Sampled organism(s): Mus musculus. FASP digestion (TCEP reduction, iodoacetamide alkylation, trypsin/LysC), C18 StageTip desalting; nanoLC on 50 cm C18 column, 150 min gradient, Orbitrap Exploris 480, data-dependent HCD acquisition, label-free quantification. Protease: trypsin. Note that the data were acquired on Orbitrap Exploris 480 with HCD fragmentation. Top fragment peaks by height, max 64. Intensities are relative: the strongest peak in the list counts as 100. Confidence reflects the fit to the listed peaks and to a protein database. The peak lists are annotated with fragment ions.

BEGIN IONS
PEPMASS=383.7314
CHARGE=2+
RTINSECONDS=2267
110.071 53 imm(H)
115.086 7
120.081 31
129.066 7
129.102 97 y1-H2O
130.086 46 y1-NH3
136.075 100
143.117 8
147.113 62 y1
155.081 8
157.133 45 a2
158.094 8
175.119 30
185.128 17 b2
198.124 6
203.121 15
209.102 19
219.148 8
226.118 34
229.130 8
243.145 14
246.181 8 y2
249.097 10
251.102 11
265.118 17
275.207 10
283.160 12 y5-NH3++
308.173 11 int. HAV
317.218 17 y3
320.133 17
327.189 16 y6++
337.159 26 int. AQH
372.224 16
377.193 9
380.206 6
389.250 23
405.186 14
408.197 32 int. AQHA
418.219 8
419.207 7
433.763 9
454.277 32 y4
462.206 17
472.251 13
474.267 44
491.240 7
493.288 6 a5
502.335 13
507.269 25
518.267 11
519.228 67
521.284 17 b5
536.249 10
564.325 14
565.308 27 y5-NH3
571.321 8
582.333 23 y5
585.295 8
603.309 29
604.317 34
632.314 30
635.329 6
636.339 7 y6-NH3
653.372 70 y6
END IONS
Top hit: LAQHAVK - confident
Formula: C34H59N11O9 | Calculated mass: 765.4497 Da | Mass error: -1.9 ppm | Share of listed intensity explained: 44% | Bonds covered: 6 of 6 | Organism: Mus musculus | Termini: one end was not made by the enzyme